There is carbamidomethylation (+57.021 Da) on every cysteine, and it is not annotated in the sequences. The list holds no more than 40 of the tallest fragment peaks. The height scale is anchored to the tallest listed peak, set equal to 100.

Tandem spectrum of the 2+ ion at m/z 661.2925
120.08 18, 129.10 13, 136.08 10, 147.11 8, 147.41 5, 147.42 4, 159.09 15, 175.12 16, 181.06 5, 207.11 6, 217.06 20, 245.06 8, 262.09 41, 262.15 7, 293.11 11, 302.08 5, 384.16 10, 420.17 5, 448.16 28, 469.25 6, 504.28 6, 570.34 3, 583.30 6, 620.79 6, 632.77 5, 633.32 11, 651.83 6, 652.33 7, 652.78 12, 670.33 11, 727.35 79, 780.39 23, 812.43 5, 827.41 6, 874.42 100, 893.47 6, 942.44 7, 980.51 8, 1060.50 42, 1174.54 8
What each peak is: 120.08 imm F; 159.09 imm W; 175.12 y(1); 245.06 b(2)-NH3; 262.09 b(2); 384.16 b(3)-CH4SO; 420.17 a(3); 448.16 b(3); 469.25 y(3); 583.30 y(4); 652.78 precursor-NH3(2+); 670.33 y(5); 727.35 y(6); 874.42 y(7); 1060.50 y(8); 1174.54 y(9)
Assignment: M[+15.9949]NWFGSNFFR - 99%
Molecular formula: C62H80N16O15S
Calculated mass: 1320.5710 Da
Mass error: -0.4 ppm
Bonds covered: 8 of 9
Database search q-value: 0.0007
Neutral mass: 1320.570 Da
Order not fixed by the main ion series: none

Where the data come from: Recorded for this sample: run type: standard; material: synthetic tryptic peptide pool. Setup: Orbitrap Fusion ETD, HCD. The peptides are synthetic standards.